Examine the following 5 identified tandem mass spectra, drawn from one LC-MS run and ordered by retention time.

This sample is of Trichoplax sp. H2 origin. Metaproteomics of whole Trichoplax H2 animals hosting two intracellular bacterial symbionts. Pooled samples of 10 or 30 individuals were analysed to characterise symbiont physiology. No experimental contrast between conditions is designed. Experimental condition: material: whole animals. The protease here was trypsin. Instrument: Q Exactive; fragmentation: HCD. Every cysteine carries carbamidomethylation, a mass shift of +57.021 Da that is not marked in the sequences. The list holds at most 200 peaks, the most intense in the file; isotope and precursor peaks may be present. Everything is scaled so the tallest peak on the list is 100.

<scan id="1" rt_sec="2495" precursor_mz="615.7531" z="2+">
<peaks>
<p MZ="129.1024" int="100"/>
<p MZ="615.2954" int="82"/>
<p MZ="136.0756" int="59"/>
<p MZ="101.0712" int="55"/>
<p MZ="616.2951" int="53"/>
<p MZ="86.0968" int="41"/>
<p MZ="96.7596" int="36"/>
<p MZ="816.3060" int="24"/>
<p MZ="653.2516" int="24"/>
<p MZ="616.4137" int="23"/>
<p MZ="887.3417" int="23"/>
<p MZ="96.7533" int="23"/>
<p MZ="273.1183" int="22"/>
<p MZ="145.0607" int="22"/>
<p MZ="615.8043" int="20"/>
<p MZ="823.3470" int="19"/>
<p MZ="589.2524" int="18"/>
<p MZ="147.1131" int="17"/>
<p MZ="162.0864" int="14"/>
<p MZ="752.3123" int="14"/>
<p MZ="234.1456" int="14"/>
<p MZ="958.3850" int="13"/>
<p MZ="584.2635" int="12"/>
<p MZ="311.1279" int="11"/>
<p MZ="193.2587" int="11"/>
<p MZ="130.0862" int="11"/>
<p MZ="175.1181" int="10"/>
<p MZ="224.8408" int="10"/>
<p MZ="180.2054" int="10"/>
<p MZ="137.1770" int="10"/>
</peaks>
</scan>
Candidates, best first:
- SGQAAYGNM[+15.9949]CR | 99%
Calculated monoisotopic mass: 1229.4917 Da
Matched intensity: 38%
Precursor neutral mass: 1229.492 Da
Residues the ladder does not order: S1-G2, G7-C10
Assignments:
* 101.0712 = imm Q
* 136.0756 = imm Y
* 145.0607 = b2
* 175.1181 = y1
* 273.1183 = b3
* 589.2524 = y5-CH4SO
* 653.2516 = y5
* 752.3123 = y6-CH4SO
* 816.3060 = y6
* 823.3470 = y7-CH4SO
* 887.3417 = y7
* 958.3850 = y8

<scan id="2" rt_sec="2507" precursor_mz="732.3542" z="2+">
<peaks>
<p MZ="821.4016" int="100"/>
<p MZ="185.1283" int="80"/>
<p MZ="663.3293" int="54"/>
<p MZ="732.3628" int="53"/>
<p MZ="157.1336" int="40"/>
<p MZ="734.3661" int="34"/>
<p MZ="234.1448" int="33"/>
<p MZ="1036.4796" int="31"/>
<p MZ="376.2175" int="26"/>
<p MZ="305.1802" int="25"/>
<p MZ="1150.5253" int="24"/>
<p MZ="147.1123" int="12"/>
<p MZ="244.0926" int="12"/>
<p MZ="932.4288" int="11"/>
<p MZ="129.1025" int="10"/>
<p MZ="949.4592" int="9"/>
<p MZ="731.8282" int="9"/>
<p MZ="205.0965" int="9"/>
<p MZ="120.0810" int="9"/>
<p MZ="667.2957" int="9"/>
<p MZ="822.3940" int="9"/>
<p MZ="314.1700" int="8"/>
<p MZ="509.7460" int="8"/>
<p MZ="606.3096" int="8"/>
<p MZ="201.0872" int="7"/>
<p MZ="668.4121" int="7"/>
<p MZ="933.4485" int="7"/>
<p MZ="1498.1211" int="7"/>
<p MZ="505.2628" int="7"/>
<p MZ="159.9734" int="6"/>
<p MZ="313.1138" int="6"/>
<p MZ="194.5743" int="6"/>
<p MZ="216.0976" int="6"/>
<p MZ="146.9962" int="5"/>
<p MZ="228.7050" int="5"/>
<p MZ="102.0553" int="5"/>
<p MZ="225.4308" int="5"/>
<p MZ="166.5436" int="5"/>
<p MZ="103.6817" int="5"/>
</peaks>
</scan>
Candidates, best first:
- LAENSQSAGTEAASK | 99%
Calculated monoisotopic mass: 1462.6900 Da
Matched intensity: 78%
Precursor neutral mass: 1462.694 Da
Residues the ladder does not order: L1-A2
Assignments:
* 102.0553 = imm E
* 129.1025 = y1-H2O
* 147.1123 = y1
* 157.1336 = a2
* 185.1283 = b2
* 201.0872 = internal AE
* 216.0976 = internal SQ
* 234.1448 = y2
* 244.0926 = internal EN
* 305.1802 = y3
* 314.1700 = b3
* 376.2175 = y4
* 505.2628 = y5
* 509.7460 = y11-H2O++
* 606.3096 = y6
* 663.3293 = y7
* 667.2957 = y14-NH3++
* 734.3661 = y8
* 821.4016 = y9
* 932.4288 = y10-NH3
* 949.4592 = y10
* 1036.4796 = y11
* 1150.5253 = y12

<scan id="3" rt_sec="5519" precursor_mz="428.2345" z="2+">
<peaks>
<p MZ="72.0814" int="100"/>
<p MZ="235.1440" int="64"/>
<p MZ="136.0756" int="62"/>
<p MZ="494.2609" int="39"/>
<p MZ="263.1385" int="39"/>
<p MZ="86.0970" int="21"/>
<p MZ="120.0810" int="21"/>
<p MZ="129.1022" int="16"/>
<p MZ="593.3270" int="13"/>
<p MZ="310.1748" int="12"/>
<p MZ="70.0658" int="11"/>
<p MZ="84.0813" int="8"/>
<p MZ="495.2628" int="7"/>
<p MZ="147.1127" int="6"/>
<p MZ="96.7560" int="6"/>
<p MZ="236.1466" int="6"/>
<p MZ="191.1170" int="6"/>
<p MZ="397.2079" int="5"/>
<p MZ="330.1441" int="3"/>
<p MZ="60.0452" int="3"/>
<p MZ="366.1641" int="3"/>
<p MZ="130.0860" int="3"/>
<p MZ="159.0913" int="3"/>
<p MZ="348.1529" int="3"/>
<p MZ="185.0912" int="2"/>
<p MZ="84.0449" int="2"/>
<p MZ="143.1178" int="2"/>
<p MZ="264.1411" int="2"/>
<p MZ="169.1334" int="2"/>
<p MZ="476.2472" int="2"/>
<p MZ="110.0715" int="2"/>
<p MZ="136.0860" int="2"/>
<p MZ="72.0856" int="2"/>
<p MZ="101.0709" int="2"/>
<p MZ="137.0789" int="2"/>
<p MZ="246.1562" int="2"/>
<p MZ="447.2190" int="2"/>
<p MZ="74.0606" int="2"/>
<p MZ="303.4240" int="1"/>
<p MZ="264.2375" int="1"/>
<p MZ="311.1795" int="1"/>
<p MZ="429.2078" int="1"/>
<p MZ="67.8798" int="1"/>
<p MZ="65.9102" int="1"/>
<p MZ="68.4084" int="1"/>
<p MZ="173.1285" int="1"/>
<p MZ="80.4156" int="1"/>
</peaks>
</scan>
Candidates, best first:
- VYVPSYK | 99%
Calculated monoisotopic mass: 854.4538 Da
Matched intensity: 82%
Precursor neutral mass: 854.454 Da
Residues the ladder does not order: V1-Y2
Assignments:
* 60.0452 = imm S
* 70.0658 = imm P
* 72.0814 = imm V
* 84.0813 = imm K-NH3
* 129.1022 = y1-H2O
* 130.0860 = y1-NH3
* 136.0756 = imm Y
* 137.0789 = imm Y isotope
* 147.1127 = y1
* 185.0912 = internal PS
* 235.1440 = a2
* 236.1466 = a2 isotope
* 263.1385 = b2
* 264.1411 = b2 isotope
* 310.1748 = y2
* 311.1795 = y2 isotope
* 330.1441 = internal PSY-H2O
* 348.1529 = internal PSY
* 397.2079 = y3
* 476.2472 = y4-H2O
* 494.2609 = y4
* 495.2628 = y4 isotope
* 593.3270 = y5

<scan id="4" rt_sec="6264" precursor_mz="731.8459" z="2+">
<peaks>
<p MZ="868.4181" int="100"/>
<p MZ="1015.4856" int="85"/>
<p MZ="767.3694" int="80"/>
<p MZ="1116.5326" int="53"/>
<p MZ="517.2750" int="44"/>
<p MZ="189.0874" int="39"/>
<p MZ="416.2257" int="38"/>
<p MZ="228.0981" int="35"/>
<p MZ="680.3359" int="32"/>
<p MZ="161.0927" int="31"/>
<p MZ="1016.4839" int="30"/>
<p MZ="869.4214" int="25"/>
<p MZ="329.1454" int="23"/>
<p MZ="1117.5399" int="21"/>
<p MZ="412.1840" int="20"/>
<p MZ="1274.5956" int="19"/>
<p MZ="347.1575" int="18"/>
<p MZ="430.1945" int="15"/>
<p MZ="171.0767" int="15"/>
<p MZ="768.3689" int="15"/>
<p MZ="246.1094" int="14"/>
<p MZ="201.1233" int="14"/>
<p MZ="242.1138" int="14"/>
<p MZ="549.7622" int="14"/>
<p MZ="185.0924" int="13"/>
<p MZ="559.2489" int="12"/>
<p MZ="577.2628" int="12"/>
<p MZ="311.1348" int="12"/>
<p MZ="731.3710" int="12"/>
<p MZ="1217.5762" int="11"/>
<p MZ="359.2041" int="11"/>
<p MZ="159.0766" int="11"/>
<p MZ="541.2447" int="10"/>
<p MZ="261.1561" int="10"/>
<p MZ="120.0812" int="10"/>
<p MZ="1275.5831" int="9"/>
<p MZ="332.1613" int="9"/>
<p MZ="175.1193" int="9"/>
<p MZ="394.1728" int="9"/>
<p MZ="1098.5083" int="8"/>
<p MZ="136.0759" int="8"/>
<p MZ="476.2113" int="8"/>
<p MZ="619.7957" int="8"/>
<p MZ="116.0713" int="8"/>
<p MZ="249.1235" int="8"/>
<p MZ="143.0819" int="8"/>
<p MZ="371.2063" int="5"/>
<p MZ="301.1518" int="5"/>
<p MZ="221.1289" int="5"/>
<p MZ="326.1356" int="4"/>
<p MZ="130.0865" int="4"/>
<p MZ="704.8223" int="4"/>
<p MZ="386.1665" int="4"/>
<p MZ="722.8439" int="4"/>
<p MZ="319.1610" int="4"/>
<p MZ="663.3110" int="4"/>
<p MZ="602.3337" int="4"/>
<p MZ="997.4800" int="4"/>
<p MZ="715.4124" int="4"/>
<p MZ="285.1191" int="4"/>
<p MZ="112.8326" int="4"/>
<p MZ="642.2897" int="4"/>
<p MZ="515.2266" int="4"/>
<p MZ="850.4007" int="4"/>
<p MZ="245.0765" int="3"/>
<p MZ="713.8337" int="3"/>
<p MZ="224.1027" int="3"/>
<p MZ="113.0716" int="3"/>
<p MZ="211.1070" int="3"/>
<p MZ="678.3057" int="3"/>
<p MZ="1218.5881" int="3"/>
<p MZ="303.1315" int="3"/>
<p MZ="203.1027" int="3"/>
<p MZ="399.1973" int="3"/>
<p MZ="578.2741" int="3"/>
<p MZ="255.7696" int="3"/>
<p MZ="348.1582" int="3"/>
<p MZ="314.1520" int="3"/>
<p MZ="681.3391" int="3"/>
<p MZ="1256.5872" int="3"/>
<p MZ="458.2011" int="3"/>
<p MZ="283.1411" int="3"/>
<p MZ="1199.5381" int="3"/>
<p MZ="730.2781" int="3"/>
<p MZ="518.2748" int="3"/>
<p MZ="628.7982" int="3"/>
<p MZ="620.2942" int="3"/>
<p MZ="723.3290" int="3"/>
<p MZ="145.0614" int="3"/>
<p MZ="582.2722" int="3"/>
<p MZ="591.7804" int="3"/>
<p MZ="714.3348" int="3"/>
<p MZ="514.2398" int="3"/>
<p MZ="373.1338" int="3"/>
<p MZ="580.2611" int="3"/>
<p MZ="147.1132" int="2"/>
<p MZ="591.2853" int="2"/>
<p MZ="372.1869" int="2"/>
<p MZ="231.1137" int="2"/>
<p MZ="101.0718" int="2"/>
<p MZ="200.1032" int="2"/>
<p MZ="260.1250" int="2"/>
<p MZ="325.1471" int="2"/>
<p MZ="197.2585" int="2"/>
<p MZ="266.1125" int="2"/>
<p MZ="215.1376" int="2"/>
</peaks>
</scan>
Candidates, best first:
- TSGTTFTSYTGPSR | 99%
Calculated monoisotopic mass: 1461.6736 Da
Matched intensity: 76%
Precursor neutral mass: 1461.677 Da
Residues the ladder does not order: T1-S2, P12-S13
Assignments:
* 120.0812 = imm F
* 136.0759 = imm Y
* 145.0614 = internal SG
* 159.0766 = internal GT
* 161.0927 = a2
* 171.0767 = b2-H2O
* 175.1193 = y1
* 185.0924 = internal PS
* 189.0874 = b2
* 203.1027 = internal TT
* 221.1289 = internal TF-CO
* 224.1027 = internal GPS-H2O
* 228.0981 = b3-H2O
* 231.1137 = internal TF-H2O
* 242.1138 = internal GPS
* 246.1094 = b3
* 249.1235 = internal TF
* 260.1250 = internal GTT
* 319.1610 = a4
* 329.1454 = b4-H2O
* 347.1575 = b4
* 348.1582 = b4 isotope
* 359.2041 = y3
* 399.1973 = y4-NH3
* 416.2257 = y4
* 430.1945 = b5-H2O
* 517.2750 = y5
* 518.2748 = y5 isotope
* 549.7622 = y10-H2O++
* 577.2628 = b6-H2O
* 628.7982 = y12-H2O++
* 663.3110 = y6-NH3
* 678.3057 = b7-H2O
* 680.3359 = y6
* 681.3391 = y6 isotope
* 722.8439 = precursor-H2O++
* 723.3290 = precursor-NH3++
* 767.3694 = y7
* 768.3689 = y7 isotope
* 850.4007 = y8-H2O
* 868.4181 = y8
* 869.4214 = y8 isotope
* 997.4800 = y9-H2O
* 1015.4856 = y9
* 1016.4839 = y9 isotope
* 1116.5326 = y10
* 1117.5399 = y10 isotope
* 1217.5762 = y11
* 1218.5881 = y11 isotope
* 1256.5872 = y12-H2O
* 1274.5956 = y12

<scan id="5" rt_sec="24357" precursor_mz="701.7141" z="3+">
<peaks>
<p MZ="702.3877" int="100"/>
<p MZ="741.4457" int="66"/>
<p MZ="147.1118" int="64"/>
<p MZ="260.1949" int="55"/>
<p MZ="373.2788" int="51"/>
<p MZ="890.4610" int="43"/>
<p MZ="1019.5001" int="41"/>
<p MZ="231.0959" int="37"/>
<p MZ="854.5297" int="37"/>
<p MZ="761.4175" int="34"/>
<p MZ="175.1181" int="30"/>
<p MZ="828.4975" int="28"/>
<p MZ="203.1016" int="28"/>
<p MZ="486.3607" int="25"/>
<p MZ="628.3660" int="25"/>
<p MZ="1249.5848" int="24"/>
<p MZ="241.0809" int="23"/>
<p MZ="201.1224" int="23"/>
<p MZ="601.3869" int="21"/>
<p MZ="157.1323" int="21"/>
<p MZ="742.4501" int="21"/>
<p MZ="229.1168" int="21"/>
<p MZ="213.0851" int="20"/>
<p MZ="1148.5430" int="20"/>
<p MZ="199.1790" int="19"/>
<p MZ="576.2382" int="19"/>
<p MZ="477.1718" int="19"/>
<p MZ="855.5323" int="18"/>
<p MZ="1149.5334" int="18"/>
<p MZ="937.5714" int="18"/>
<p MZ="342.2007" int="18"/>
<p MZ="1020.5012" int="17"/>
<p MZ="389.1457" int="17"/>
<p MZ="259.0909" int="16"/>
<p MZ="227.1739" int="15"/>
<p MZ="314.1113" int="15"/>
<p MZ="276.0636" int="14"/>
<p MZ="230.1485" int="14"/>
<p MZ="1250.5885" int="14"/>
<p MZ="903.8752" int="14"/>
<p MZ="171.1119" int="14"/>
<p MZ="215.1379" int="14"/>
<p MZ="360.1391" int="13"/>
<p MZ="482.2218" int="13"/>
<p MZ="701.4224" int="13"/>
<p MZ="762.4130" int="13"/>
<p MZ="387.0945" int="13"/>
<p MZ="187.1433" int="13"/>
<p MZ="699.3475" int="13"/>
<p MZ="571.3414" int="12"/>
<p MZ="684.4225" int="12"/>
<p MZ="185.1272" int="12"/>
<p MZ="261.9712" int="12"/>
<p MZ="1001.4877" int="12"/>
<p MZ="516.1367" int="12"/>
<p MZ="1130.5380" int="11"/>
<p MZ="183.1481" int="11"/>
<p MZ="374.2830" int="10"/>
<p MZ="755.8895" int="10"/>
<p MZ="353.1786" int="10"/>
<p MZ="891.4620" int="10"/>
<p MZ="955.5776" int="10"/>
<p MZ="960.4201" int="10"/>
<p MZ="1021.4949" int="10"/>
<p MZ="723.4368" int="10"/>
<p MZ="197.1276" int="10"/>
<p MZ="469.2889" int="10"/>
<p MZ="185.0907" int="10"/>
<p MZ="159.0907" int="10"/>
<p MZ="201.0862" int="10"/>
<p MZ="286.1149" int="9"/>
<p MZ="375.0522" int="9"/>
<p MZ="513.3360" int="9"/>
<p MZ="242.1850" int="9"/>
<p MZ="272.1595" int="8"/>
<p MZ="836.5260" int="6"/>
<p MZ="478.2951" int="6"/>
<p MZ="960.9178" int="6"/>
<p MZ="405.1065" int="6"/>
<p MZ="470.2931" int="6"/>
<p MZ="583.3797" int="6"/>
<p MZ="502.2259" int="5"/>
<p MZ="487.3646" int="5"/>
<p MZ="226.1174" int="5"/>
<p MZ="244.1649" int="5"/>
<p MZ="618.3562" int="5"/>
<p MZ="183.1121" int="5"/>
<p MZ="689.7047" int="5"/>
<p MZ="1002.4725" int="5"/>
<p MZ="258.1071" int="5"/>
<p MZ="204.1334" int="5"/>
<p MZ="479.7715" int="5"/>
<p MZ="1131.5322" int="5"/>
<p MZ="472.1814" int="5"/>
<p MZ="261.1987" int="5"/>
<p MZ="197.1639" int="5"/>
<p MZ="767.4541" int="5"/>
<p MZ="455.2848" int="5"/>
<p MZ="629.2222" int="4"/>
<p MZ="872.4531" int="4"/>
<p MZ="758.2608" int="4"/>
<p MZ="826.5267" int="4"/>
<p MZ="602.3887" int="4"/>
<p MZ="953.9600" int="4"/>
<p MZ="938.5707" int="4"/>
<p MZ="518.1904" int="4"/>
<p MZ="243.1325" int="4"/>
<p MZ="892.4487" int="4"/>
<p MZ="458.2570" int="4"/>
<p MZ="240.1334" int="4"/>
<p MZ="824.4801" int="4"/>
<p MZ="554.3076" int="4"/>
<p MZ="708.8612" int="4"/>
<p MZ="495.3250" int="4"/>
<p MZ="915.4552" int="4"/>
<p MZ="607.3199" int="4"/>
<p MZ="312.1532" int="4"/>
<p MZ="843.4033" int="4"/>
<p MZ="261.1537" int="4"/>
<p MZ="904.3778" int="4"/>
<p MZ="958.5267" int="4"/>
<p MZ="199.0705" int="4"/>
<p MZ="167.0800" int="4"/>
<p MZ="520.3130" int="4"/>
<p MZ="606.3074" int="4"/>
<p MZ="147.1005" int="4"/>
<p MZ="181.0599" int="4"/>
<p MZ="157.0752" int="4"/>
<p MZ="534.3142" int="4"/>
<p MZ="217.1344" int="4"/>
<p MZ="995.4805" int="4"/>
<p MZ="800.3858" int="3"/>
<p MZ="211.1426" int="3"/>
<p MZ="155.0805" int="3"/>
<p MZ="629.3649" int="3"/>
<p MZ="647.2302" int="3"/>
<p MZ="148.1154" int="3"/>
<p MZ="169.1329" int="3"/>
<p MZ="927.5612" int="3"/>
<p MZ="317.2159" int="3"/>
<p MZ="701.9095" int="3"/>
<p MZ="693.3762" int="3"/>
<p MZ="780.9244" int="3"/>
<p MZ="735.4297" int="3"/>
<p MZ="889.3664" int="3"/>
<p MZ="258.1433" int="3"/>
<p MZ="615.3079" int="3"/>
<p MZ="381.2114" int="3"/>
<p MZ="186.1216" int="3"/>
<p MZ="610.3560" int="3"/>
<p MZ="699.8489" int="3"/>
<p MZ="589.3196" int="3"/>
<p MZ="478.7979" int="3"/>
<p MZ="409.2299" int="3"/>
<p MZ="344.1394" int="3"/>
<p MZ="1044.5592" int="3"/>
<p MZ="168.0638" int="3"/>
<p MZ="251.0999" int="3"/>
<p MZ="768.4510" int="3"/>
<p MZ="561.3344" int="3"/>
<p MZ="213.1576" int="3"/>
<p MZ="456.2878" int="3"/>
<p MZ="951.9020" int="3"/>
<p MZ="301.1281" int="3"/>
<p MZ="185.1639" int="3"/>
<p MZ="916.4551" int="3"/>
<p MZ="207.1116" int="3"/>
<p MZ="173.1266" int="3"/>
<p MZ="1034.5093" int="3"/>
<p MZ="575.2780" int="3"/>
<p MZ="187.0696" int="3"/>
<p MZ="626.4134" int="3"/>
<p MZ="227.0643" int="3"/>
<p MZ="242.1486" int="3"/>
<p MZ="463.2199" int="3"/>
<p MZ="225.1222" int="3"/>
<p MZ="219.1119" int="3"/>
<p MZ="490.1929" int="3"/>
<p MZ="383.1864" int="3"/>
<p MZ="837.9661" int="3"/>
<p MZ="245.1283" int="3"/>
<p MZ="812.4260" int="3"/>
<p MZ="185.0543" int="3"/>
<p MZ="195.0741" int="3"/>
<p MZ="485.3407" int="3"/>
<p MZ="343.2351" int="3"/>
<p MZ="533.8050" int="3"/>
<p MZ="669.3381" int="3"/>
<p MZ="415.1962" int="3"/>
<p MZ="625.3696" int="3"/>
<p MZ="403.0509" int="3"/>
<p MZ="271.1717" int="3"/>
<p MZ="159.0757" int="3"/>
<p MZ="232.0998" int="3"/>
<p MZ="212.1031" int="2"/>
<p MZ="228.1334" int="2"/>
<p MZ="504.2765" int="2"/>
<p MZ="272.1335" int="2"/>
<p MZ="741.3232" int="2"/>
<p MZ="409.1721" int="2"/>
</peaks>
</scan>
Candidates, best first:
- GLTKLDLLTEEECDILLK | 99%
Calculated monoisotopic mass: 2102.1181 Da
Matched intensity: 58%
Precursor neutral mass: 2102.120 Da
Residues the ladder does not order: G1-L2, K4-L5
Assignments:
* 147.1118 = y1
* 148.1154 = y1 isotope
* 171.1119 = b2
* 187.1433 = y3++
* 197.1276 = internal LT-H2O
* 199.1790 = internal LL-CO
* 201.1224 = internal LD-CO
* 203.1016 = internal TE-CO
* 213.0851 = internal TE-H2O
* 215.1379 = internal LT
* 227.1739 = internal LL
* 229.1168 = internal LD
* 230.1485 = internal TK
* 231.0959 = internal TE
* 232.0998 = internal TE isotope
* 241.0809 = internal EE-H2O
* 242.1850 = y2-H2O
* 244.1649 = a3
* 259.0909 = internal EE
* 260.1949 = y2
* 261.1987 = y2 isotope
* 272.1595 = b3
* 276.0636 = internal CD
* 342.2007 = internal LDL
* 360.1391 = internal TEE
* 373.2788 = y3
* 374.2830 = y3 isotope
* 381.2114 = y6++
* 387.0945 = internal ECD-H2O
* 389.1457 = internal CDI
* 405.1065 = internal ECD
* 455.2848 = internal LDLL
* 458.2570 = internal TKLD
* 469.2889 = b9-H2O++
* 470.2931 = internal KLDL
* 478.2951 = b9++
* 478.7979 = b9++ isotope
* 485.3407 = a5
* 486.3607 = y4
* 487.3646 = y4 isotope
* 495.3250 = b5-H2O
* 502.2259 = internal CDIL
* 513.3360 = b5
* 518.1904 = internal ECDI
* 533.8050 = b10-H2O++
* 583.3797 = y5-H2O
* 601.3869 = y5
* 602.3887 = y5 isotope
* 610.3560 = b6-H2O
* 628.3660 = b6
* 629.3649 = b6 isotope
* 723.4368 = b7-H2O
* 741.4457 = b7
* 742.4501 = b7 isotope
* 761.4175 = y6
* 836.5260 = b8-H2O
* 854.5297 = b8
* 855.5323 = b8 isotope
* 872.4531 = y7-H2O
* 890.4610 = y7
* 891.4620 = y7 isotope
* 937.5714 = b9-H2O
* 938.5707 = b9-H2O isotope
* 955.5776 = b9
* 1001.4877 = y8-H2O
* 1002.4725 = y8-NH3
* 1019.5001 = y8
* 1020.5012 = y8 isotope
* 1130.5380 = y9-H2O
* 1131.5322 = y9-H2O isotope
* 1148.5430 = y9
* 1249.5848 = y10
* 1250.5885 = y10 isotope